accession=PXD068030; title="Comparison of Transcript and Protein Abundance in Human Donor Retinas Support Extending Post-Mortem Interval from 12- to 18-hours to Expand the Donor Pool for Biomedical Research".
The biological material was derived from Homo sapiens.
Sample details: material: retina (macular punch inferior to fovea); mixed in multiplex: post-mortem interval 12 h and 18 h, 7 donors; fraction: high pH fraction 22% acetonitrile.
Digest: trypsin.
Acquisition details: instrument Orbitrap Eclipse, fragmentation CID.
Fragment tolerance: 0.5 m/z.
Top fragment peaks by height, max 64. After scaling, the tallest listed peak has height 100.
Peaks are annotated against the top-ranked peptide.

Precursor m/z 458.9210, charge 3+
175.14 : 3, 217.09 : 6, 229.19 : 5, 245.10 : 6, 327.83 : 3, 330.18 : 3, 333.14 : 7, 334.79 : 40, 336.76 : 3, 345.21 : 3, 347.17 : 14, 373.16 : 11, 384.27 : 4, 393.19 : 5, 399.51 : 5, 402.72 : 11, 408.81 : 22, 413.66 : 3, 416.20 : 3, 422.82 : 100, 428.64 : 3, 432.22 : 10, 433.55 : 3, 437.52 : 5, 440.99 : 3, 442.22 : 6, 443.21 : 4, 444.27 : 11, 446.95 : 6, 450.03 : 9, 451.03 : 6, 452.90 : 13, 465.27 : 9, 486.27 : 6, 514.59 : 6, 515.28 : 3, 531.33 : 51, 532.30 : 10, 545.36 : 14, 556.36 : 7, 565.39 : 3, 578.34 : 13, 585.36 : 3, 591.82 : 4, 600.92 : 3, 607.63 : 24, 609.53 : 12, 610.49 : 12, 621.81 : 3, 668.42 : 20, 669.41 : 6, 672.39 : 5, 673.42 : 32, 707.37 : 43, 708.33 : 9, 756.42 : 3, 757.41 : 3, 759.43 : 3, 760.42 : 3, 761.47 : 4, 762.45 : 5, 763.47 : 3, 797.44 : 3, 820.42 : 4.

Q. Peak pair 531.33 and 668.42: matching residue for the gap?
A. The spacing comes out at 137.09. That corresponds to histidine (H), residue mass 137.06.

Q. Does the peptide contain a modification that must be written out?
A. Yes, the peptide has a TMTpro tag on the N-terminus and carbamidomethylation on C1.

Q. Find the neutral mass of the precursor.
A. In daltons, 1373.741, from (m/z − 1.00728) × 3.

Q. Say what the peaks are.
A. {"175.14": "y1", "330.18": "y3-NH3", "334.79": "y6++", "347.17": "y3", "422.82": "b4++", "452.90": "prec-H2O+++", "465.27": "b1", "531.33": "y5", "532.30": "y5 iso1", "565.39": "b7++", "578.34": "b2", "600.92": "b8++", "668.42": "y6", "669.41": "y6 iso1", "707.37": "b3", "708.33": "b3 iso1", "797.44": "y7"}

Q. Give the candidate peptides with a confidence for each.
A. (+304.21)-C(+57.02)LEHALTAR
Probability correct: 0.99

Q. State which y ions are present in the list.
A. y1, y3, y5, y6 and y7.

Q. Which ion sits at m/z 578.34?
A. For m/z 578.34, the assignment is b2: the first 2 residues (CL), charge 1+.